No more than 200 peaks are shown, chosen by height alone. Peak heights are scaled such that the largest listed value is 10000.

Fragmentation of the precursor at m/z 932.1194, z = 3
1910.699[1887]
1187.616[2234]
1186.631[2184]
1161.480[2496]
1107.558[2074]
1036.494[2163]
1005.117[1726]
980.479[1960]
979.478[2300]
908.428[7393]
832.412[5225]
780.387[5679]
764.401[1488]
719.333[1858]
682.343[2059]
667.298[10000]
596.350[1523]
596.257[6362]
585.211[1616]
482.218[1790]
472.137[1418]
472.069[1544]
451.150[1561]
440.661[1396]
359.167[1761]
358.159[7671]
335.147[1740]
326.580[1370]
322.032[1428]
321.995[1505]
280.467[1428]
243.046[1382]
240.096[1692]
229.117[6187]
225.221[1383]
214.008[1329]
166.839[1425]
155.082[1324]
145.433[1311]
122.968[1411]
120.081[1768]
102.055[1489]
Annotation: 102.055 imm. E, 120.081 imm. F, 229.117 b2, 335.147 y2, 358.159 b3, 482.218 y3, 596.257 y4, 667.298 y5, 780.387 y6, 908.428 y7, 1036.494 y8
Peptide: LDEVPNLSSLVSNFDQQQLANFC[Carbamidomethyl]R
Certainty: 0.90
Also possible: none close
Elemental formula: C120H188N34O41S
Monoisotopic mass: 2793.3392 Da
Intensity explained: 49%
Backbone bonds with an ion: 9 of 23
Source protein: Short transient receptor potential channel 4-associated protein (TRPC4AP, Q8TEL6)
Position in protein: 224-247
Species: Homo sapiens
Neutral mass: 2793.336 Da

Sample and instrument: Sample source (organism): Homo sapiens. Sample details: fraction: 04. Digestion protease: trypsin. Method used for fragmentation: HCD.